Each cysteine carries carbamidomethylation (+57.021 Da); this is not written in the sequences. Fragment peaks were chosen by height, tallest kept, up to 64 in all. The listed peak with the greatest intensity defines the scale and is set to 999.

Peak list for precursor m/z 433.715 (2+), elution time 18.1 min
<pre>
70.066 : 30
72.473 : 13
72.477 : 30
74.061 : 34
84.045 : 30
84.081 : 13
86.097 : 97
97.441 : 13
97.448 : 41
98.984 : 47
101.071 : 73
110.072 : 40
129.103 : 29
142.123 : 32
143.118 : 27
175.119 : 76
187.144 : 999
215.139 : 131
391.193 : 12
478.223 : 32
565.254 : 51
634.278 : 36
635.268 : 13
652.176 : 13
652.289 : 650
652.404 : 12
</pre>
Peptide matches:
* TISSSSER	near certain, 99%
Formula: C33H59N11O16 | Theoretical neutral mass: 865.4141 Da | Backbone bonds with an ion: 5 of 7 | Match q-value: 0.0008 | Species: Mus musculus
Peak annotations: a1 (74.061); immonium E-H2O (84.045); immonium L/I (86.097); y1 (175.119); a2 (187.144); b2 (215.139); y3 (391.193); y4 (478.223); y5 (565.254); y6-H2O (634.278); y6-NH3 (635.268); y6 (652.289)

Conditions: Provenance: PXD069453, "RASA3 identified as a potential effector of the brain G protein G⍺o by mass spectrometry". This sample is of Mus musculus origin. Protease used: trypsin. MS/MS on Q Exactive Plus, fragmentation by HCD.